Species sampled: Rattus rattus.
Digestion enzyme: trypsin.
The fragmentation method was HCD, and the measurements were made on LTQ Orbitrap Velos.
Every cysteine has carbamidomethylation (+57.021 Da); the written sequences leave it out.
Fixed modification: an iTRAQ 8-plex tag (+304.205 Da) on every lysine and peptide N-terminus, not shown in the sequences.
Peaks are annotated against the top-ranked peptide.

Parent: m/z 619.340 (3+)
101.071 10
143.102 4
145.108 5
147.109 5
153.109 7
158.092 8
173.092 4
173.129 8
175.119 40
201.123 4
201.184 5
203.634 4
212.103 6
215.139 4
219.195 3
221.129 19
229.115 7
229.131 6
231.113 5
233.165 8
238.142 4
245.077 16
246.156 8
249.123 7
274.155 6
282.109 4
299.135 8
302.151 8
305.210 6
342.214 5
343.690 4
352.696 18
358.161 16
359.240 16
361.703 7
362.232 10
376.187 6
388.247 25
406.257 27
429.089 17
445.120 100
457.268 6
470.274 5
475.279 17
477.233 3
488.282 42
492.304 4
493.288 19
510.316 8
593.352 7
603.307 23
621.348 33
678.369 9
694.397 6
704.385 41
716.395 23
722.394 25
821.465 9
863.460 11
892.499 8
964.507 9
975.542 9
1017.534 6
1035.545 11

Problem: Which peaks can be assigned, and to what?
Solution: y1 +R at 175.119, y2 +A at 246.156, y3 +L at 359.240, y4 +E at 488.282, y5 +D at 603.307, y6 +L at 716.395, y7 +F at 863.460, y8 +T at 964.507, y9 +A at 1035.545, b1 +T at 406.257, b2 +S at 493.288, b3 +Q at 621.348, b4 +T at 722.394, b5 +V at 821.465, b6 +A at 892.499, y1-NH3 at 158.092, y2-NH3 at 229.131, y3-NH3 at 342.214, y4-H2O at 470.274, y9-H2O at 1017.534, b2-H2O at 475.279, b4-H2O at 704.385, b7-H2O at 975.542, a3 at 593.352, a4 at 694.397, internal-AT at 173.092, internal-TV-CO at 173.129, internal-TV at 201.123, internal-TF-CO at 221.129, internal-LD at 229.115, internal-TF-H2O at 231.113, internal-DE at 245.077, internal-TF at 249.123, internal-LDE at 358.161, internal-FLD at 376.187, internal-TFLD at 477.233, Q immonium at 101.071, intact tag at 305.210

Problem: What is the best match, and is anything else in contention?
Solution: TSQTVATFLDELAR
Probability: 99%

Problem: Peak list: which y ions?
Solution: y1, y2, y3, y4, y5, y6, y7, y8 and y9.